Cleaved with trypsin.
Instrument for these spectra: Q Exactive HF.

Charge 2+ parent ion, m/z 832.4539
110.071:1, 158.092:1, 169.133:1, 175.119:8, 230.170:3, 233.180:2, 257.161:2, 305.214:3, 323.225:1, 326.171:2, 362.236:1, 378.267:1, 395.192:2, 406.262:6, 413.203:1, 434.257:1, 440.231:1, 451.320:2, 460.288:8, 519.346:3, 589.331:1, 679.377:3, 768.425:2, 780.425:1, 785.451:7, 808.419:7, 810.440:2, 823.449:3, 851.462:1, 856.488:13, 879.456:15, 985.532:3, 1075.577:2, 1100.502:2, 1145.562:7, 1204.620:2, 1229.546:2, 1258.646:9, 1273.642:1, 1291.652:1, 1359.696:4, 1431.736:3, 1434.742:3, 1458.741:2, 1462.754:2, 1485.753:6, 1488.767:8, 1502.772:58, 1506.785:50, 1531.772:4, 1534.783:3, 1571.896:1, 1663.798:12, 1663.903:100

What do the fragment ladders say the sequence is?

Precursor at m/z 832.4539 and 2+, hence neutral mass 1662.893 Da.

y series from the C-terminal end, starting value H2O + H+ (19.018):
y1 175.119: +156.101 = R
y 460.288: +285.169 = an unassigned stretch
y 589.331: +129.043 = E
y 785.451: +196.120 = possibly P + V
y 856.488: +71.037 = A
y 985.532: +129.044 = E
y 1145.562: +160.030 = C(+57.02)
y 1258.646: +113.084 = L/I
MH+ - last y ion: 405.25 = T with the terminal +304.21

b-ion series, N-terminus onward, starting at 1.007 (a proton):
b1 406.262: +405.255 = T with the terminal +304.21
b2 519.346: +113.084 = L/I
b3 679.377: +160.031 = C(+57.02)
b4 808.419: +129.042 = E
b5 879.456: +71.037 = A
b7 1075.577: +196.121 = possibly P + V
b8 1204.620: +129.043 = E
b9 1291.652: +87.032 = S
From the final b ion to the whole peptide (MH+ minus water): 354.24 = an unassigned stretch

Joining the ladders at b 1291.652 and y 175.119: 198.14 = a mass that would fit V + V

Reading, N- to C-terminus: (+304.21)-TLC(+57.02)EA[196.121]ES[198.14]R (unresolved stretches are given as masses). I and L are not distinguished.

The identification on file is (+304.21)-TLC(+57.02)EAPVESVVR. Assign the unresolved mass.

PV accounts for the 196.121 gap (calc. 196.121).
VV accounts for the 198.14 gap (calc. 198.137).
Peptide mass: 1662.894 Da (calculated).

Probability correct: 99%
Assignments: y1+ = 175.12; y4+ = 460.29; y5+ = 589.33; y7+ = 785.45; y8+ = 856.49; y9+ = 985.53; y10+ = 1145.56; y11+ = 1258.65; b1+ = 406.26; b2+ = 519.35; b3+ = 679.38; b4+ = 808.42; b5+ = 879.46; b7+ = 1075.58; b8+ = 1204.62; b9+ = 1291.65; y1-NH3+ = 158.09; y2-NH3+ = 257.16; y7-NH3+ = 768.43; b9-H2O+ = 1273.64; a1+ = 378.27; a4+ = 780.43; a5+ = 851.46; precursor-H2O++ = 823.45; precursor+ = 1663.90; int(PVE) = 326.17; int(PVES) = 413.20; cleaved tag = 305.21